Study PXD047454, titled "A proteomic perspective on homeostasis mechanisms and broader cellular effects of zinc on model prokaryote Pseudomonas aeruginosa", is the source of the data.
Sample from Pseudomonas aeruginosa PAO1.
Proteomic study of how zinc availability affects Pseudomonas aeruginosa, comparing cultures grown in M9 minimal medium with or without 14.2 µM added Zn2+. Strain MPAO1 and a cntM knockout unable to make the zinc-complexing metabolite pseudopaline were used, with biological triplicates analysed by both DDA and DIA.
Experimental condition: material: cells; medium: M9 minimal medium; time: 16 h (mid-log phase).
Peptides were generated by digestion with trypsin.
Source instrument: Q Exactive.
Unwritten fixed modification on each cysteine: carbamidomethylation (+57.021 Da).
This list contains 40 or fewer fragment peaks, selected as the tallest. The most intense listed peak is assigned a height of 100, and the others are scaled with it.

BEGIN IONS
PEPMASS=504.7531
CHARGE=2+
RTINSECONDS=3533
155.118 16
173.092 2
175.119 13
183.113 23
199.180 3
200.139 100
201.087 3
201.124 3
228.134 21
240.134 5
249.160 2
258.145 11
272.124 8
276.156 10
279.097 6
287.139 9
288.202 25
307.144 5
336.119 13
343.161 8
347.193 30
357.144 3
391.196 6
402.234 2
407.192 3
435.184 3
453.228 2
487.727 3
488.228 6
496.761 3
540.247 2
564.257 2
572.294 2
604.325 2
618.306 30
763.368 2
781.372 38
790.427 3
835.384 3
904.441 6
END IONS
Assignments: [(276.156, "y2"), (347.193, "y3"), (618.306, "y6"), (781.372, "y7"), (228.134, "b2"), (391.196, "b3"), (258.145, "y2-18"), (763.368, "y7-18"), (200.139, "a2"), (173.092, "int AE-28"), (201.087, "int AE"), (272.124, "int DGV"), (279.097, "int YD"), (336.119, "int YDG"), (343.161, "int DGVA")]
Suggested sequence: NLYDGVAEK
Posterior probability: 98%
Modifications: none | Molecular formula: C44H69N11O16 | Calculated mass: 1007.4924 Da | Error: -0.7 ppm | Source protein: Ribonucleoside-diphosphate reductase (nrdA, Q9I4I1) | Location: 191-199 | Precursor neutral mass: 1007.492 Da